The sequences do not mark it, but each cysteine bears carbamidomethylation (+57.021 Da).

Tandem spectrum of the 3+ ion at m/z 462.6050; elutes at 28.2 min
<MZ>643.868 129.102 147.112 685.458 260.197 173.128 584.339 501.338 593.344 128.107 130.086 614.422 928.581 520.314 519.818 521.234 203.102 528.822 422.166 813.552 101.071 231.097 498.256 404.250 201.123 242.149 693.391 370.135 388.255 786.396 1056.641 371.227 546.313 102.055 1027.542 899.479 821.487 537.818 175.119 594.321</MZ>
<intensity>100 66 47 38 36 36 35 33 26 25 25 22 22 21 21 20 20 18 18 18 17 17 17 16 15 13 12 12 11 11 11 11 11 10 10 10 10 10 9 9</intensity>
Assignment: VTEQDKAILQLK 99%
Calculated monoisotopic mass: 1384.7926 Da
Share of listed intensity explained: 77%
Cleavages seen: 11 of 11
Organism: Homo sapiens
Precursor neutral mass: 1384.793 Da
Residues the ladder does not order: none
Labelled peaks:
m/z 101.071: imm(Q)
m/z 102.055: imm(E)
m/z 129.102: y1-H2O
m/z 130.086: y1-NH3
m/z 147.112: y1
m/z 173.128: a2
m/z 201.123: b2
m/z 203.102: int TE-CO
m/z 231.097: int TE
m/z 242.149: int LQ
m/z 260.197: y2
m/z 371.227: y3-NH3
m/z 388.255: y3
m/z 501.338: y4
m/z 519.818: y9-H2O^2+
m/z 520.314: y9-NH3^2+
m/z 528.822: y9^2+
m/z 584.339: y10-H2O^2+
m/z 593.344: y10^2+
m/z 614.422: y5
m/z 643.868: y11^2+
m/z 685.458: y6
m/z 813.552: y7
m/z 928.581: y8
m/z 1056.641: y9

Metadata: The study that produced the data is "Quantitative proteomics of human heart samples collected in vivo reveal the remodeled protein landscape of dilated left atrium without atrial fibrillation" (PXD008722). Derived from Homo sapiens. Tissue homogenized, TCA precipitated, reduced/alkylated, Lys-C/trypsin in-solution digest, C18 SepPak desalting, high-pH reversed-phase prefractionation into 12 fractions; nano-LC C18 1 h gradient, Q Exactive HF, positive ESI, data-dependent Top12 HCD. The sample: material: right atrium biopsy; clinical group: mitral valve regurgitation; fraction: 9. Protein digestion was performed with trypsin. These are HCD spectra.